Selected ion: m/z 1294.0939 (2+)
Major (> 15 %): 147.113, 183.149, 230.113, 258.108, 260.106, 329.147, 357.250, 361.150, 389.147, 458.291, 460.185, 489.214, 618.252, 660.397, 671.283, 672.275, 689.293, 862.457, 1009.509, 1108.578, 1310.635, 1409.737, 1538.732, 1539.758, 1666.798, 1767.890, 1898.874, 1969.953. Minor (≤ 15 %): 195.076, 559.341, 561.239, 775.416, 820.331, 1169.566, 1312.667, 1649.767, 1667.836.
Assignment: TQMQEAMTQEVSDVFSDTTTPIK
Assignment confidence: very strong
Next best: n/a
Formula: C108H175N27O42S2
Calculated mass: 2586.1829 Da
Precursor mass error: -3.7 ppm
Matched intensity: 87%
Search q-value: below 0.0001
Neutral mass: 2586.173 Da
Matched peaks:
m/z 147.113: y1
m/z 230.113: b2
m/z 258.108: QE internal
m/z 260.106: QM internal
m/z 357.250: y3
m/z 361.150: b3
m/z 389.147: MQE internal
m/z 458.291: y4
m/z 460.185: MQEA internal
m/z 489.214: b4
m/z 559.341: y5
m/z 618.252: b5
m/z 660.397: y6
m/z 671.283: b6-H2O
m/z 672.275: b6-NH3
m/z 689.293: b6
m/z 775.416: y7
m/z 820.331: b7
m/z 862.457: y8
m/z 1009.509: y9
m/z 1108.578: y10
m/z 1310.635: y12
m/z 1409.737: y13
m/z 1538.732: y14
m/z 1649.767: y15-NH3
m/z 1666.798: y15
m/z 1767.890: y16
m/z 1898.874: y17
m/z 1969.953: y18

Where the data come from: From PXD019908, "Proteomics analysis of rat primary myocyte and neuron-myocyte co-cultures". Material from Rattus norvegicus was analysed. The sample was digested using trypsin. Tandem mass spectra were obtained on Q Exactive.